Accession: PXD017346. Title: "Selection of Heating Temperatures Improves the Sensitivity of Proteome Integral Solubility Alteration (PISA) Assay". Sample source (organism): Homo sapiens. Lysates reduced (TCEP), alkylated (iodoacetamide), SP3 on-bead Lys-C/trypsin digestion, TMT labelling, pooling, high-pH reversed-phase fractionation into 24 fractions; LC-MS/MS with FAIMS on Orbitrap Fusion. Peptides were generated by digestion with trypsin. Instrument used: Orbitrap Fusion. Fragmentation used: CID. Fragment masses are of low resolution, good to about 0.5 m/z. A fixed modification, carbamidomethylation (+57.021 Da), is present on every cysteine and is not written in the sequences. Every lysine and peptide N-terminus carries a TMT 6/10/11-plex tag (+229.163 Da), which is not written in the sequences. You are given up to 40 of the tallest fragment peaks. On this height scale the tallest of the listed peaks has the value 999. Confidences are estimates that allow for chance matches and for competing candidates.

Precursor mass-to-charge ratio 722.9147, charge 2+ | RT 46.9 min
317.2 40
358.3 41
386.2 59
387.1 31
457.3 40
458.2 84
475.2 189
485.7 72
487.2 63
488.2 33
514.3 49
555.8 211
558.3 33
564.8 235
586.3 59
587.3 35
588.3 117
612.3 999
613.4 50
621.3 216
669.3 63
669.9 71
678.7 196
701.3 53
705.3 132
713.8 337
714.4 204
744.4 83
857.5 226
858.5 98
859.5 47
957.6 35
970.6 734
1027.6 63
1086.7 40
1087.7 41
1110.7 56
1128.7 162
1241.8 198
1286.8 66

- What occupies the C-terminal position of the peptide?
  It is alanine (A).

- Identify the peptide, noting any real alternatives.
  QSLGELIGTLNA
Probability: 99%

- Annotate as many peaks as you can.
  970.6,b7
713.8,precursor-H2O++
857.5,b6
1241.8,b10
475.2,y5
1128.7,b9
588.3,y6
858.5,b6 M+1
458.2,y5-NH3
744.4,b5
1027.6,b8
1110.7,b9-H2O
701.3,y7
1087.7,y11
358.3,b1
457.3,y5-H2O
317.2,y3
558.3,b3

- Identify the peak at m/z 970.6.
  m/z 970.6 = b7; the first 7 residues (QSLGELI), charge 1+.